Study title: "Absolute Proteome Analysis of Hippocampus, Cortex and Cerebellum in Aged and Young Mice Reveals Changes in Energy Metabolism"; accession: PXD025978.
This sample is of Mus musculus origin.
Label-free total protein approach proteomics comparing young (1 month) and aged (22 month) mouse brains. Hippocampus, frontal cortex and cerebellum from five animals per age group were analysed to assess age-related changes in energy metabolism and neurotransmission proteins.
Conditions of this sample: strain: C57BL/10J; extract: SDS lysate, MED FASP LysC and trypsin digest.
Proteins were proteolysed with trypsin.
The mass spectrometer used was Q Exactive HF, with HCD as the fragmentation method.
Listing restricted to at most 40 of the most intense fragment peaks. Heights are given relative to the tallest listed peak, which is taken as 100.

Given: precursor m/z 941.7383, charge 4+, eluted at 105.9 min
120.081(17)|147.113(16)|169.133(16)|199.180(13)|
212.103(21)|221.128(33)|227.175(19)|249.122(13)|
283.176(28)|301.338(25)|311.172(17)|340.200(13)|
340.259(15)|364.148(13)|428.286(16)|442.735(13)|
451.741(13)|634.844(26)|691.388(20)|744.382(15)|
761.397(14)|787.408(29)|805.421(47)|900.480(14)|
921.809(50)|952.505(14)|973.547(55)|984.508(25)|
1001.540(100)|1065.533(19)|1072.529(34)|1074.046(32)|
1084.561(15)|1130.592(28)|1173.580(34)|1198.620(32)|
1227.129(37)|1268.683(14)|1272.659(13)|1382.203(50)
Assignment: ERASFITPVPGGVGPMTVAMLMQSTVESAQRFLQK 90%
Chemical formula: C165H271N45O49S3 | Monoisotopic mass: 3762.9259 Da | Error: -0.5 ppm | Cleavages seen: 9 of 34 | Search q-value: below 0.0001 | Taxon: Mus musculus | Precursor neutral mass: 3762.924 Da | Residues whose order the peaks leave open: E1-T7, P10-V13, P15-M16, T17-V18, A19-M22, Q23-Q34
Peak assignments:
120.081(17) (F immonium)|147.113(16) (y1)|169.133(16) (?)|199.180(13) (?)|
212.103(21) (internal-PGG)|221.128(33) (?)|227.175(19) (?)|249.122(13) (?)|
283.176(28) (?)|301.338(25) (?)|311.172(17) (internal-VPGG)|340.200(13) (?)|
340.259(15) (?)|364.148(13) (?)|428.286(16) (?)|442.735(13) (b8-18^2+)|
451.741(13) (b8^2+)|634.844(26) (?)|691.388(20) (?)|744.382(15) (?)|
761.397(14) (y13^2+)|787.408(29) (b7-18)|805.421(47) (b7)|900.480(14) (?)|
921.809(50) (y26^3+)|952.505(14) (?)|973.547(55) (a9)|984.508(25) (y17^2+)|
1001.540(100) (b9)|1065.533(19) (?)|1072.529(34) (?)|1074.046(32) (?)|
1084.561(15) (y19^2+)|1130.592(28) (?)|1173.580(34) (?)|1198.620(32) (y21^2+)|
1227.129(37) (y22^2+)|1268.683(14) (?)|1272.659(13) (?)|1382.203(50) (y26^2+)
Likely co-fragmented peptide: LIIVEGCQRQGAIVAVTGDGVNDSPALK, 3+, precursor 941.84. Ions: b2 = 227.175; b3 = 340.259; y4 = 428.286; y9 = 900.480; y11 = 1072.529; y12 = 1173.580; b12 = 1268.683